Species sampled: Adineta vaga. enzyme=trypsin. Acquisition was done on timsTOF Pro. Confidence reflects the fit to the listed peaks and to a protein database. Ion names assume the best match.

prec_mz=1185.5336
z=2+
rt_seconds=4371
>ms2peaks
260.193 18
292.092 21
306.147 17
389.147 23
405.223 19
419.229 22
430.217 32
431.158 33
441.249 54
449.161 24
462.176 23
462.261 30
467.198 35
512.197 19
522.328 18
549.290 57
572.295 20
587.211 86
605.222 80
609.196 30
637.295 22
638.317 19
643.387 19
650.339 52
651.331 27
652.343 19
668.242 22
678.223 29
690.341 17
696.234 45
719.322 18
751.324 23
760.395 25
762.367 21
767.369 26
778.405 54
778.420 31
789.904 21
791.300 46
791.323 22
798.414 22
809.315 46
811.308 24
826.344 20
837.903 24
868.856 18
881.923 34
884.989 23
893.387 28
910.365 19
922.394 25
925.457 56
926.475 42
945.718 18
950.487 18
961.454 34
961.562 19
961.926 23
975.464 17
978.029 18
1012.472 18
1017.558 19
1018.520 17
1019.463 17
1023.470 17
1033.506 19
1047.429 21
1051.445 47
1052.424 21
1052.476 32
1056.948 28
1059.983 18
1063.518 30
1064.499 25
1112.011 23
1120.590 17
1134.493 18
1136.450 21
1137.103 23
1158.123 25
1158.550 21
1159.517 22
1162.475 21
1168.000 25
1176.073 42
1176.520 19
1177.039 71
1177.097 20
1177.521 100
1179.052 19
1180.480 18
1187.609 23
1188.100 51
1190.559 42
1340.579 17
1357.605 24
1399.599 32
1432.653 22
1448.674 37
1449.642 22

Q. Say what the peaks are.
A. 260.193 [y2 +LK] | 462.261 [y4 +DS] | 549.290 [y5 +S] | 650.339 [y6 +T] | 778.405 [y7 +Q] | 925.457 [y8 +F] | 1190.559 [y10 +QH] | 1448.674 [y12 +EE] | 961.454 [y16²⁺] | 449.161 [b4] | 609.196 [b5 +C[Carbamidomethyl]] | 696.234 [b6 +S] | 809.315 [b7 +L] | 922.394 [b8 +L] | 1051.445 [b9 +E] | 1180.480 [b10 +E] | 760.395 [y7-H2O] | 1112.011 [y19-H2O²⁺] | 431.158 [b4-H2O] | 678.223 [b6-H2O] | 791.300 [b7-H2O] | 1162.475 [b10-H2O] | 1047.429 [b18-NH3²⁺] | 306.147 [a3] | 1176.520 [parent-H2O²⁺] | 1177.039 [parent-NH3²⁺]

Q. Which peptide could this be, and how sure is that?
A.
#1 [Acetyl]-SGFDC[Carbamidomethyl]SLLEEQHFQTSDSLK, firm

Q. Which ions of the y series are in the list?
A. y2, y4, y5, y6, y7, y8, y10, y12 and y16.

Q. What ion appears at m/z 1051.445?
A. The peak at m/z 1051.445 belongs to b9, i.e. the first 9 residues (SGFDCSLLE), charge 1+.